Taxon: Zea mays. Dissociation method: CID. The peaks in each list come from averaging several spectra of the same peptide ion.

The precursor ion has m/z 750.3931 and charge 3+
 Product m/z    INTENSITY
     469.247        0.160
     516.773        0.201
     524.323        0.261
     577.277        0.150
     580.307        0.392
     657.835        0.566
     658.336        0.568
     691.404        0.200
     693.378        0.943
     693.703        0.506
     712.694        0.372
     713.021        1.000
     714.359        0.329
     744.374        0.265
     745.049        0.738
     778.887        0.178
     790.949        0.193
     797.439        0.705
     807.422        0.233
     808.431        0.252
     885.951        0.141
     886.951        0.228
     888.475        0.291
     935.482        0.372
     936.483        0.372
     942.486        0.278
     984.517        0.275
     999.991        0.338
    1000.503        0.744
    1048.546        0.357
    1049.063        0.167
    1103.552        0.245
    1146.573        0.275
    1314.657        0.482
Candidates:
1. IHDITLNQPAYWC[Carbamidomethyl]LHLVR - confident
PTMs: carbamidomethylation on C13 | Chemical formula: C103H157N29O26S | Share of listed intensity explained: 62% | Order taken from the database: Y11-W12, C13-L14, H15-R18
Peak assignments: 693.378 (b6) | 1000.503 (y16^2 M+1) | 797.439 (y6) | 658.336 (y10^2 M+1) | 657.835 (y10^2) | 1314.657 (y10) | 580.307 (b5) | 712.694 (y17^3) | 935.482 (b8) | 936.483 (b8 M+1) | 999.991 (y16^2) | 942.486 (y15^2) | 1146.573 (y8) | 744.374 (p-H2O^3) | 524.323 (y4) | 1103.552 (b10) | 807.422 (b7) | 516.773 (b9^2) | 778.887 (y12^2) | 885.951 (y14^2)